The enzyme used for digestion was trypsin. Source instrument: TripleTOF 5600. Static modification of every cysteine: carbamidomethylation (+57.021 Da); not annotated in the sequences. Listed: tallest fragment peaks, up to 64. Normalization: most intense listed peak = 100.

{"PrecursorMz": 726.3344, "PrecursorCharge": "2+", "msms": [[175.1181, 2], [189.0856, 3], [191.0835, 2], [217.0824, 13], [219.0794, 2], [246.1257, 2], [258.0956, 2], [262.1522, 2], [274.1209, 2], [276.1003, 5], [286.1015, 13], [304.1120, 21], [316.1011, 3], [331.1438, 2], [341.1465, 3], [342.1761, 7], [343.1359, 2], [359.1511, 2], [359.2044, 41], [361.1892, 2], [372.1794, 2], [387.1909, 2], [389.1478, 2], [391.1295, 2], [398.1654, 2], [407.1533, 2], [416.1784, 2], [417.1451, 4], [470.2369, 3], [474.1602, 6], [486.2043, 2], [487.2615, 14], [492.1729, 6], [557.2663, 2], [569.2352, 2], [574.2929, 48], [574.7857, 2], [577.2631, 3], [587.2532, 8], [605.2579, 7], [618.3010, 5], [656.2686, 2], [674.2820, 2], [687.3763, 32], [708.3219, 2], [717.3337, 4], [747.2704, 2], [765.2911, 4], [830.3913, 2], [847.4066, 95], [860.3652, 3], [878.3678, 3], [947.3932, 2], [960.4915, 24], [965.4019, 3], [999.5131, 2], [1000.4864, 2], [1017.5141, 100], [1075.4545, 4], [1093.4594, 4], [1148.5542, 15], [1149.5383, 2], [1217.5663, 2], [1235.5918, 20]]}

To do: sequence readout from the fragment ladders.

A neutral mass of 1450.654 Da follows from the precursor at m/z 726.3344 with charge 2+.

Here is the y series, read from the C-terminus and starting from water plus a proton (19.018):
y1 175.1181: +156.1003 = R
y2 262.1522: +87.0341 = S
y3 359.2044: +97.0522 = P
y4 487.2615: +128.0571 = Q
y5 574.2929: +87.0314 = S
y6 687.3763: +113.0834 = L/I
y7 847.4066: +160.0303 = C(+57.02)
y8 960.4915: +113.0849 = L/I
y9 1017.5141: +57.0226 = G
y10 1148.5542: +131.0401 = M
y11 1235.5918: +87.0376 = S
MH+ minus the last y ion: 216.07 = a gap, perhaps D + T, or E + S

The b ions, taken from the N-terminus, build up from a proton (1.007):
b2 217.0824: +216.0751 = a gap, perhaps D + T, or E + S
b3 304.1120: +87.0296 = S
b5 492.1729: +188.0609 = a gap, perhaps G + M, or S + T
b6 605.2579: +113.0850 = L/I
b7 765.2911: +160.0332 = C(+57.02)
b8 878.3678: +113.0767 = L/I
b9 965.4019: +87.0341 = S
b10 1093.4594: +128.0575 = Q
Spacing between the final b ion and MH+ minus water: 340.19 = an unread stretch

These singly charged ions give only part of the sequence: [216.0751]SMGLCLSQPSR. Mass does not tell L from I, so L stands for either.

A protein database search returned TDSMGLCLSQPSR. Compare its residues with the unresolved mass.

Gap 216.0751 -> TD (216.075)
Its calculated mass is 1450.654 Da, and the precursor gives 1450.654.

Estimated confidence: confident
Annotated peaks:
  175.12 y1
  262.15 y2
  359.20 y3
  487.26 y4
  574.29 y5
  687.38 y6
  847.41 y7
  960.49 y8
  1017.51 y9
  1148.55 y10
  574.79 y10++
  1235.59 y11
  618.30 y11++
  217.08 b2
  304.11 b3
  492.17 b5
  605.26 b6
  765.29 b7
  878.37 b8
  965.40 b9
  1093.46 b10
  342.18 y3-NH3
  470.24 y4-NH3
  557.27 y5-NH3
  830.39 y7-NH3
  999.51 y9-H2O
  1000.49 y9-NH3
  1217.57 y11-H2O
  286.10 b3-H2O
  417.15 b4-H2O
  474.16 b5-H2O
  587.25 b6-H2O
  747.27 b7-H2O
  860.37 b8-H2O
  947.39 b9-H2O
  1075.45 b10-H2O
  189.09 a2
  577.26 a6
  717.33 precursor-H2O++
  191.08 SM-CO internal
  219.08 SM internal
  246.13 LC-CO internal
  274.12 LC internal
  276.10 SMG internal
  331.14 GLC internal
  391.13 DSMG internal